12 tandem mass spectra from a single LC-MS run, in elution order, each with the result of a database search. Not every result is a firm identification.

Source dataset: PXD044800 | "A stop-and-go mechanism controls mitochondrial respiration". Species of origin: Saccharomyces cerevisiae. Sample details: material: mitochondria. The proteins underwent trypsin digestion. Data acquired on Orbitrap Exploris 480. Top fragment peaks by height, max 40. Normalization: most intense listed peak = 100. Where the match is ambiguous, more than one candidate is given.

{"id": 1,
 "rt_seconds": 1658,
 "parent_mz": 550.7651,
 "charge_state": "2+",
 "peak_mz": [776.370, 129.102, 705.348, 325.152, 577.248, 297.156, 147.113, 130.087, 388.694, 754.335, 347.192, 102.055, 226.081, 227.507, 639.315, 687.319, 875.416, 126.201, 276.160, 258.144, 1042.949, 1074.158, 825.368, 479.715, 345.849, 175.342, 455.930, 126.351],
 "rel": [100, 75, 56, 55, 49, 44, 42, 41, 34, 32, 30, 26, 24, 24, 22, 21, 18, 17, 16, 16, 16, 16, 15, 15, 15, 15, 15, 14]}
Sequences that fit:
#1 [-18.0106]-ENVAKDDAEK (0.75)
#2 another sequence or form (0.25)
Peaks accounted for:
102.055 → immonium E
129.102 → y_1-18
130.087 → y_1-17
147.113 → y_1
226.081 → b_2
258.144 → y_2-18
276.160 → y_2
297.156 → a_3
325.152 → b_3
347.192 → y_3
388.694 → y_7^2+
577.248 → y_5
639.315 → b_6
687.319 → y_6-18
705.348 → y_6
754.335 → b_7
776.370 → y_7
825.368 → b_8

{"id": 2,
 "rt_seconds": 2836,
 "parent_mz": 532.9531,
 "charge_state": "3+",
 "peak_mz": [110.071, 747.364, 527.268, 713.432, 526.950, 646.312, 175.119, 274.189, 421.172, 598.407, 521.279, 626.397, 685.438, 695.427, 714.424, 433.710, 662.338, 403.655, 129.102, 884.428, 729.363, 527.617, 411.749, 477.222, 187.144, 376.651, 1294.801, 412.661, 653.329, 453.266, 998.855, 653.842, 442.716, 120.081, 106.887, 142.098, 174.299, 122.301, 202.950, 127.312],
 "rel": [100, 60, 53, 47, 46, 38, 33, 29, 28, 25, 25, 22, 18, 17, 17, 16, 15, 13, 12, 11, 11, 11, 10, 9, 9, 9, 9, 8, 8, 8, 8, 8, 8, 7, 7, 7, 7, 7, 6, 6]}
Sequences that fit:
#1 RTLVGVSHTNEEVR (0.90)
Peaks accounted for:
110.071 → immonium H
175.119 → y_1
274.189 → y_2
433.710 → y_7-18^2+
442.716 → y_7^2+
477.222 → y_8-18^2+
526.950 → precursor-18^3+
598.407 → a_6
626.397 → b_6
646.312 → y_5
653.329 → b_12-18^2+
662.338 → b_12^2+
685.438 → a_7
695.427 → b_7-18
713.432 → b_7
729.363 → y_6-18
747.364 → y_6
884.428 → y_7

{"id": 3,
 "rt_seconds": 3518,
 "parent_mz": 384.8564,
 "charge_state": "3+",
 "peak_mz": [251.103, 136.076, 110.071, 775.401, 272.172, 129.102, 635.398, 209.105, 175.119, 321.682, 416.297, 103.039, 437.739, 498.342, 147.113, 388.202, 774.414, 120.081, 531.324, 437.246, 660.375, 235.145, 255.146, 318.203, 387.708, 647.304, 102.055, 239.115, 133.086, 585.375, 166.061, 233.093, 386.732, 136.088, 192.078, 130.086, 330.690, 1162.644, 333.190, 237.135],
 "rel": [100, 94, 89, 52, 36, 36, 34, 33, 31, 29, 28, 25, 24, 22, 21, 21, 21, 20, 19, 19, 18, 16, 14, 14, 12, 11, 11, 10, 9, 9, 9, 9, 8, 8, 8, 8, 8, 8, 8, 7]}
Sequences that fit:
#1 DYVDQ[+0.9840]DLRK (0.99)
Peaks accounted for:
129.102 → y_1-18
130.086 → y_1-17
136.076 → immonium Y
147.113 → y_1
251.103 → a_2
321.682 → y_5-18^2+
330.690 → y_5^2+
388.202 → y_6^2+
416.297 → y_3
437.739 → y_7^2+
531.324 → y_4
660.375 → y_5
775.401 → y_6

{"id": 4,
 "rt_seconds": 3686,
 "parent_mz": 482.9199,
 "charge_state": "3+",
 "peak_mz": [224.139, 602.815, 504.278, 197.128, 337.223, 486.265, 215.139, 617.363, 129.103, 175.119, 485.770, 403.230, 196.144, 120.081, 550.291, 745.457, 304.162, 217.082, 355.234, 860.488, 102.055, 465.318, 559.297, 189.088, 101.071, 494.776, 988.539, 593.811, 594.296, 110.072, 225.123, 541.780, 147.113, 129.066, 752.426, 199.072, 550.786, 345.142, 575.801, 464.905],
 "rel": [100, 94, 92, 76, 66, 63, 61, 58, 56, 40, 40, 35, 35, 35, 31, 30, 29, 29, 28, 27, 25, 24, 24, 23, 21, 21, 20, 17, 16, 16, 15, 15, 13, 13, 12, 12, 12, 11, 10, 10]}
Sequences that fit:
#1 ELSEQDKLTVER (0.99)
Peaks accounted for:
101.071 → immonium Q
102.055 → a_1
175.119 → y_1
189.088 → SE-28 internal
199.072 → SE-18 internal
215.139 → a_2
217.082 → SE internal
225.123 → b_2-18
304.162 → y_2
345.142 → SEQ internal
403.230 → y_3
485.770 → y_8-18^2+
486.265 → y_4-18
494.776 → y_8^2+
504.278 → y_4
550.291 → y_9-18^2+
550.786 → y_9-17^2+
559.297 → y_9^2+
593.811 → y_10-18^2+
594.296 → y_10-17^2+
602.815 → y_10^2+
617.363 → y_5
745.457 → y_6
860.488 → y_7
988.539 → y_8

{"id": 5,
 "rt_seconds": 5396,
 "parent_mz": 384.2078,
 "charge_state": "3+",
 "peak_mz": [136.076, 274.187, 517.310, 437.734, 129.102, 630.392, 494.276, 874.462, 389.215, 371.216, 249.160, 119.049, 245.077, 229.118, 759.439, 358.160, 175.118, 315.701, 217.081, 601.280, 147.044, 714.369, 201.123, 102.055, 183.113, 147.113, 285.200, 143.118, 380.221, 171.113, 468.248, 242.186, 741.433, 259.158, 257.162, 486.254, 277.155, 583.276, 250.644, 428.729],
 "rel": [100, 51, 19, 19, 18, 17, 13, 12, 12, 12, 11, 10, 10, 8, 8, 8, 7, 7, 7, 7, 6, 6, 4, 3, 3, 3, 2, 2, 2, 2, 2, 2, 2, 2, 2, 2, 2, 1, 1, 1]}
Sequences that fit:
#1 YLDELKDVR (0.99)
Peaks accounted for:
102.055 → immonium E
136.076 → immonium Y
175.118 → y_1
201.123 → LD-28 internal
217.081 → DE-28 internal
229.118 → LD internal
242.186 → LK internal
245.077 → DE internal
249.160 → a_2
250.644 → y_4-17^2+
257.162 → y_2-17
259.158 → y_4^2+
274.187 → y_2
277.155 → b_2
315.701 → y_5^2+
358.160 → LDE internal
371.216 → y_6-18^2+
380.221 → y_6^2+
389.215 → y_3
428.729 → y_7-18^2+
437.734 → y_7^2+
486.254 → DELK internal
494.276 → y_8^2+
517.310 → y_4
630.392 → y_5
741.433 → y_6-18
759.439 → y_6
874.462 → y_7

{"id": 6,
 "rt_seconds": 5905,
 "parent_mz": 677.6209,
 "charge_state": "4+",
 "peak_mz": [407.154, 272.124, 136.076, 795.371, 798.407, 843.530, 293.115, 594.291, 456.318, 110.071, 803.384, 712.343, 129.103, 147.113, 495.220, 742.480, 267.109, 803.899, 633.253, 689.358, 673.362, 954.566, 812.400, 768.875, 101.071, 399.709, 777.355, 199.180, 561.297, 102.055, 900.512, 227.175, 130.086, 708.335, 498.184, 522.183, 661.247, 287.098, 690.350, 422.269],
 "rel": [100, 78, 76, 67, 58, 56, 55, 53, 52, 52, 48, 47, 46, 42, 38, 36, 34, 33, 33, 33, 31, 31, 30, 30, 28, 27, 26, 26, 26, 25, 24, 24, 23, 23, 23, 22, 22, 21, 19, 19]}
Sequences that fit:
#1 HEDLVNSIESK[+57.0215]NLSLQTGTKPVLK (0.65)
#2 HEDLVNSIE[+57.0215]SKNLSLQTGTKPVLK (0.05)
#3 another sequence or form (0.30)
Peaks accounted for (first sequence):
101.071 → immonium Q
102.055 → immonium E
110.071 → immonium H
129.103 → y_1-18
130.086 → y_1-17
147.113 → y_1
267.109 → b_2
422.269 → y_8^2+
456.318 → y_4
495.220 → b_4
594.291 → b_5
673.362 → precursor-17^4+
708.335 → b_6
712.343 → b_12^2+
742.480 → y_7
768.875 → b_13^2+
777.355 → b_7-18
795.371 → b_7
803.899 → b_14-17^2+
812.400 → b_14^2+
843.530 → y_8
900.512 → y_16^2+
954.566 → y_9-17

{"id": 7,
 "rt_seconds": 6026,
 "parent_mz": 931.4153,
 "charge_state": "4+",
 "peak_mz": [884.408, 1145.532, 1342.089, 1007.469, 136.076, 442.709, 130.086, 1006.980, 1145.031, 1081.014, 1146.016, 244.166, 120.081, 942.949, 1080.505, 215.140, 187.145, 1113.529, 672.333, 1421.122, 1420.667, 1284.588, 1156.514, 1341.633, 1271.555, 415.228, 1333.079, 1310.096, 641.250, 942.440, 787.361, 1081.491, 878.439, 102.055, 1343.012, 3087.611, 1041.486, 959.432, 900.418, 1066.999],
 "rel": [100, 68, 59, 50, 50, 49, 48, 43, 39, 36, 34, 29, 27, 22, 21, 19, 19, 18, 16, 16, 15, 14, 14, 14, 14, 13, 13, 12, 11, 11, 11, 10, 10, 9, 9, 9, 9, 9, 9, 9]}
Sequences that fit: unknown

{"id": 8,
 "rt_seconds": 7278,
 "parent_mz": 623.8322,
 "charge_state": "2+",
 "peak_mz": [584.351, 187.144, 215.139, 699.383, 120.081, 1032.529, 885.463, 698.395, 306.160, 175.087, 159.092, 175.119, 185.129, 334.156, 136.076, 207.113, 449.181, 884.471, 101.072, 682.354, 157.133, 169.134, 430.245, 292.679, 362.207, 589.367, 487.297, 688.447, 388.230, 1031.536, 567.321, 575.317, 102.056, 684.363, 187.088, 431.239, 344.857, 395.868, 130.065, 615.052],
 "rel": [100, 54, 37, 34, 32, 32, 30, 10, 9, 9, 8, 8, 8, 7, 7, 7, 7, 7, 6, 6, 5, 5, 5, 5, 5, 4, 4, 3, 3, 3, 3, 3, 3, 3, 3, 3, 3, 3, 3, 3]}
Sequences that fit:
#1 TLFWN[+0.9840]PVVNR (0.99)
Peaks accounted for:
120.081 → immonium F
159.092 → immonium W
175.119 → y_1
187.144 → a_2
215.139 → b_2
292.679 → y_5^2+
306.160 → FW-28 internal
334.156 → FW internal
362.207 → b_3
388.230 → y_3
449.181 → FWN[+0.9840] internal
487.297 → y_4
567.321 → y_5-17
584.351 → y_5
682.354 → y_6-17
699.383 → y_6
885.463 → y_7
1032.529 → y_8

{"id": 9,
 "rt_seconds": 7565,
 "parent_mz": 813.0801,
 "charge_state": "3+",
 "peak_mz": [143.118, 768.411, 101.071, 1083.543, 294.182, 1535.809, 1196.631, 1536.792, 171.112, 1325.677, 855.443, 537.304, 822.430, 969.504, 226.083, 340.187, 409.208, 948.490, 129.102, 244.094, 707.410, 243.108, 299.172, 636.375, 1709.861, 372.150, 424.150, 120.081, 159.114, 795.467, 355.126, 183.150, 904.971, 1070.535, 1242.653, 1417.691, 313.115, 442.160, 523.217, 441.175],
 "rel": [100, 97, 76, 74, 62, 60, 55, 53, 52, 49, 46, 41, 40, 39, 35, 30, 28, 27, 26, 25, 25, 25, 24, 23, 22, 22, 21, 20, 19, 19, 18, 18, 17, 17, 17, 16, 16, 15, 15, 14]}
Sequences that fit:
#1 AVQNESVSSPIELNFDAVKDFK (0.99)
Peaks accounted for:
101.071 → immonium Q
120.081 → immonium F
129.102 → y_1-18
143.118 → a_2
171.112 → b_2
226.083 → NE-18 internal
243.108 → QN internal
244.094 → NE internal
294.182 → y_2
299.172 → b_3
340.187 → PIE internal
372.150 → QNE internal
409.208 → y_3
537.304 → y_4
636.375 → y_5
707.410 → y_6
768.411 → y_13^2+
822.430 → y_7
855.443 → y_15^2+
904.971 → y_16^2+
948.490 → y_17^2+
969.504 → y_8
1083.543 → y_9
1196.631 → y_10
1325.677 → y_11
1535.809 → y_13
1709.861 → y_15

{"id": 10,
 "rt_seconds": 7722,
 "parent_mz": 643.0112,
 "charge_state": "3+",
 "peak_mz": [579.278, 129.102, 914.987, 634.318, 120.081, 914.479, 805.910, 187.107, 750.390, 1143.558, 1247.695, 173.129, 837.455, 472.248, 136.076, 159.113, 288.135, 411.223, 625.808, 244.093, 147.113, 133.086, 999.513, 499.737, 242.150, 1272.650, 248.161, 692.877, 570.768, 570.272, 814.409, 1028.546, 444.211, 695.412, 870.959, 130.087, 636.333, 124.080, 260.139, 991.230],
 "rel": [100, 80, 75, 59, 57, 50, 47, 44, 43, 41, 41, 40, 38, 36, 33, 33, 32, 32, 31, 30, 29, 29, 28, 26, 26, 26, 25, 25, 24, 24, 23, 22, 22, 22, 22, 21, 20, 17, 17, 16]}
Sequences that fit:
#1 VSLQDIKDFADK[+57.0215]VYTK (0.70)
#2 another sequence or form (0.30)
Peaks accounted for:
120.081 → immonium F
129.102 → y_1-18
130.087 → y_1-17
136.076 → immonium Y
147.113 → y_1
159.113 → a_2
187.107 → b_2
242.150 → LQ internal
244.093 → QD internal
248.161 → y_2
411.223 → y_3
444.211 → SLQD internal
636.333 → y_10^2+
692.877 → y_11^2+
695.412 → y_5
750.390 → y_12^2+
805.910 → y_13-17^2+
814.409 → y_13^2+
870.959 → y_14^2+
914.479 → y_15^2+
914.987 → y_15^2+ iso1
1028.546 → y_8
1143.558 → y_9

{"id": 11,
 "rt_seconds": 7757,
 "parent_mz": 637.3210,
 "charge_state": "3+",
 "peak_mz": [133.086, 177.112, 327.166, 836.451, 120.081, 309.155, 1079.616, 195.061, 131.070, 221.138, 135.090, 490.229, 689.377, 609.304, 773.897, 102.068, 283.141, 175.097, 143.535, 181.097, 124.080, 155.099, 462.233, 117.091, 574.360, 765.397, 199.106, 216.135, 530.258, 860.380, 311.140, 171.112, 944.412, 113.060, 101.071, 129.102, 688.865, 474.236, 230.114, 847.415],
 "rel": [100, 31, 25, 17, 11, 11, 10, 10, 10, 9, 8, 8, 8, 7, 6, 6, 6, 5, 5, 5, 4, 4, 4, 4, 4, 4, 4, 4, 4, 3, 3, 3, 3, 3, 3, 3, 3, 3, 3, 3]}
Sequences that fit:
#1 APDFVESNTIFN[+0.9840]LNTVK (0.85)
#2 another sequence or form (0.15)
Peaks accounted for:
120.081 → immonium F
129.102 → y_1-18
530.258 → b_5
574.360 → y_5
689.377 → y_6
836.451 → y_7
860.380 → b_8
944.412 → b_9-17

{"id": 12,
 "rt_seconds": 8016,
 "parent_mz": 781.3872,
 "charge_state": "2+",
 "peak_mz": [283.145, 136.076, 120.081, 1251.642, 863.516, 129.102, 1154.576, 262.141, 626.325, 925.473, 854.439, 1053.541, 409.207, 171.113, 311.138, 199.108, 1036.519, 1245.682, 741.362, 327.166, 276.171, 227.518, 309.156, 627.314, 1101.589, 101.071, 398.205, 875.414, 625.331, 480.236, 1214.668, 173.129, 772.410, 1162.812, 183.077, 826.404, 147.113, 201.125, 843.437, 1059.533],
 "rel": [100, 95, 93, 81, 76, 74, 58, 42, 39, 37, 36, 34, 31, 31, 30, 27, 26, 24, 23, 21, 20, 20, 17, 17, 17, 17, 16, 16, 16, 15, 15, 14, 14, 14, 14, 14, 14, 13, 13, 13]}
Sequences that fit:
#1 YFPTQALNFAFKD (0.99)
Peaks accounted for:
101.071 → immonium Q
120.081 → immonium F
136.076 → immonium Y
171.113 → PT-28 internal
199.108 → PT internal
262.141 → y_2
276.171 → FK internal
283.145 → a_2
309.156 → PTQ-18 internal
311.138 → b_2
327.166 → PTQ internal
398.205 → PTQA internal
409.207 → y_3
480.236 → y_4
625.331 → PTQALN internal
626.325 → y_11^2+
627.314 → y_5
741.362 → y_6
854.439 → y_7
925.473 → y_8
1036.519 → y_9-17
1053.541 → y_9
1154.576 → y_10
1251.642 → y_11